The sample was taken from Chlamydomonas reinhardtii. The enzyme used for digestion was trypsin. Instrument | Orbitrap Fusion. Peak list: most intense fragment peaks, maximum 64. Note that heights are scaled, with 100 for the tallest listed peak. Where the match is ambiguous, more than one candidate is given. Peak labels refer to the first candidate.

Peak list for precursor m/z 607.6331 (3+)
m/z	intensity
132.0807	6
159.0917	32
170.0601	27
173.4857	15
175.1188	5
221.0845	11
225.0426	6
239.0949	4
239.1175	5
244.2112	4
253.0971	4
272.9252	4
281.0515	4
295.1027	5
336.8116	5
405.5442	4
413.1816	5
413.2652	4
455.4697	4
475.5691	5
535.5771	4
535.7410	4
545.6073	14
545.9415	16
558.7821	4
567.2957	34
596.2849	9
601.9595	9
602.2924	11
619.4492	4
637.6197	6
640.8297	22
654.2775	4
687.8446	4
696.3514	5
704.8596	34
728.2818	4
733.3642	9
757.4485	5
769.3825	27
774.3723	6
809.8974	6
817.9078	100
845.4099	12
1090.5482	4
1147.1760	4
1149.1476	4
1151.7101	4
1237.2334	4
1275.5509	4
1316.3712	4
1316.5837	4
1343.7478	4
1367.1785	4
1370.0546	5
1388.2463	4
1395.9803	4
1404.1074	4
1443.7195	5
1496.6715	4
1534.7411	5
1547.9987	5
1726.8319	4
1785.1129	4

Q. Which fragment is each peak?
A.
ion	m/z
y1	175.1188
y6	733.3642
y9++	567.2957
y10++	640.8297
y11++	704.8596
y12++	769.3825
y13++	817.9078
y13+++	545.6073
b3	413.1816
y9-NH3++	558.7821
y11-NH3++	696.3514
parent-NH3+++	601.9595
W immonium	159.0917
y13+++ 13C	545.9415
parent-NH3+++ 13C	602.2924

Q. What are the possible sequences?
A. WPEQFPFRPENFAR
Estimated probability: 99%